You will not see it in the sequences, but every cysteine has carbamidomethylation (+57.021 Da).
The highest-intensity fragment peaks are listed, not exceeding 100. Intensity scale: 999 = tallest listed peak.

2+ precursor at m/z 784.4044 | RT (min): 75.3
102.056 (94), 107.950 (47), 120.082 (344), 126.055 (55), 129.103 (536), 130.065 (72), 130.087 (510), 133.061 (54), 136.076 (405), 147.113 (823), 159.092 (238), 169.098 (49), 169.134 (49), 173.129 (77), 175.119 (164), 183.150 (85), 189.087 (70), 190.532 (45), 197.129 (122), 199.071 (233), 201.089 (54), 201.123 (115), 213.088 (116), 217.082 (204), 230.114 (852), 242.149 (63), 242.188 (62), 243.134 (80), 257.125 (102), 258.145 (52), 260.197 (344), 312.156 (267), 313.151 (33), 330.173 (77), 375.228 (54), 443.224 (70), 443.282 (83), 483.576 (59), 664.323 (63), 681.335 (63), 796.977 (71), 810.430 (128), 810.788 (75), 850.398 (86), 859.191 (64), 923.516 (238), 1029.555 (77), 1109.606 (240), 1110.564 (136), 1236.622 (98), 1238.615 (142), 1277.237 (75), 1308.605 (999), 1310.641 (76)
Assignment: ESLEWLATIGADLK, carrying a sodium ion in place of a proton (+21.982 Da) at an undetermined site, probability 90%
Precursor neutral mass: 1566.794 Da
Peak identities: 147.11 [y1] | 260.20 [y2] | 810.43 [y8] | 923.52 [y9] | 1109.61 [y10] | 217.08 [b2] | 1308.61 [b12] | 129.10 [y1-H2O] | 130.09 [y1-NH3] | 242.19 [y2-H2O] | 199.07 [b2-H2O] | 312.16 [b3-H2O] | 102.06 [a1] | 189.09 [a2] | 173.13 [internal SL-CO] | 201.12 [internal SL] | 242.15 [internal IGA] | 243.13 [internal LE] | 159.09 [immonium W]

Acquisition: Recorded for this sample: material: cell pellet. Proteins were proteolysed with trypsin. Instrument for these spectra: Q Exactive.